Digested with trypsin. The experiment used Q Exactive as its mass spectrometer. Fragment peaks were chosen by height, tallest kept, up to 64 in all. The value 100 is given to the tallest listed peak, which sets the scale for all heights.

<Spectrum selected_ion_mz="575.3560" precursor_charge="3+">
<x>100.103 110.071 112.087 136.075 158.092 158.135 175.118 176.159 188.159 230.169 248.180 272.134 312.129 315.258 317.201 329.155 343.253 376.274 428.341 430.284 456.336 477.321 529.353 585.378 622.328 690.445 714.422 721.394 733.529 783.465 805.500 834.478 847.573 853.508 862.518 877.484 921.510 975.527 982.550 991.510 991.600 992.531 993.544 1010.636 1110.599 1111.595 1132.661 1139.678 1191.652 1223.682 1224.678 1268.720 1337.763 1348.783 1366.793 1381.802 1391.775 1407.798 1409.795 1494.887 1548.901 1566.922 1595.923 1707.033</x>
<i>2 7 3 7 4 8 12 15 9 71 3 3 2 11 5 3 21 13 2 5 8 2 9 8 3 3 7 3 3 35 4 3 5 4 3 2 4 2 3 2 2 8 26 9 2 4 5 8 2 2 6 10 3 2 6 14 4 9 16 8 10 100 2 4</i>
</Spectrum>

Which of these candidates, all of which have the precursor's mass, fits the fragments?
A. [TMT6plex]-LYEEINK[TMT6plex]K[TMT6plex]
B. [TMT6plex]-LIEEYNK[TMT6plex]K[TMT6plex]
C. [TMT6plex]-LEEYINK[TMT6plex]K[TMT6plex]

B ([TMT6plex]-LIEEYNK[TMT6plex]K[TMT6plex]). Per candidate, the matched b and y ions number 8 for A, 13 for B and 8 for C.

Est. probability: 0.99
Peak identities:
m/z 136.08: imm. Y
m/z 230.17: tag ion
m/z 315.26: a1
m/z 343.25: b1
m/z 376.27: y1
m/z 428.34: a2
m/z 456.34: b2
m/z 585.38: b3
m/z 714.42: b4
m/z 733.53: y2
m/z 847.57: y3
m/z 877.48: b5
m/z 1010.64: y4
m/z 1139.68: y5
m/z 1268.72: y6
m/z 1348.78: b7
m/z 1381.80: y7